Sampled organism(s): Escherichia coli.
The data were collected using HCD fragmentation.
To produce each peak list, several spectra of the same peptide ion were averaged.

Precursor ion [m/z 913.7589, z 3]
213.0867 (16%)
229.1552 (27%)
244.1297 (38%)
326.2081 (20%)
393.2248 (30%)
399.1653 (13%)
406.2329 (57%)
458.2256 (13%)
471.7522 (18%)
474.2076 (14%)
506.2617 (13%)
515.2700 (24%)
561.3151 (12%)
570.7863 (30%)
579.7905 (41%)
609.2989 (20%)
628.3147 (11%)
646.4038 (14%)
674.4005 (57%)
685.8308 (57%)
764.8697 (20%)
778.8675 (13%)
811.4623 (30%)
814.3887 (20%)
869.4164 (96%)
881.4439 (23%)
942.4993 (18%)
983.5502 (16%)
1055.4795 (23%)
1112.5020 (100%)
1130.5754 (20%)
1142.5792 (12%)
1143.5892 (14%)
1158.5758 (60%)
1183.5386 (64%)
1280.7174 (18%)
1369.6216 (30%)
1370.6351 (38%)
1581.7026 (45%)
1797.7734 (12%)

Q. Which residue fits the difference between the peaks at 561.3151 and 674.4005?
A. A difference of 113.0854 is observed; it matches leucine or isoleucine (L/I), residue mass 113.0841.

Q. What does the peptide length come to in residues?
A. A total of 24 residues.

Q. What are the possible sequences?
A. RGIAYLHMSEPDWAGGEPYTDAFR (confident)

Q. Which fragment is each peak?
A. y3 (393.2248) | y5 (609.2989) | y7 (869.4164) | y9 (1055.4795) | y10 (1112.5020) | y11 (1183.5386) | y12 (1369.6216) | y14 (1581.7026) | y16 (1797.7734) | b5 (561.3151) | b6 (674.4005) | b7 (811.4623) | b7^2+ (406.2329) | b8 (942.4993) | b8^2+ (471.7522) | b9^2+ (515.2700) | b10 (1158.5758) | b10^2+ (579.7905) | b11^2+ (628.3147) | b12^2+ (685.8308) | b13^2+ (778.8675) | b14^2+ (814.3887) | b9-H2O^2+ (506.2617) | b10-H2O^2+ (570.7863) | a6 (646.4038) | a10 (1130.5754) | int PD (213.0867) | int PDW (399.1653) | y12 isotope (1370.6351)

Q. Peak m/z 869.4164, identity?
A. The peak at m/z 869.4164 is the ion y7, which here means the last 7 residues (PYTDAFR), charge 1+.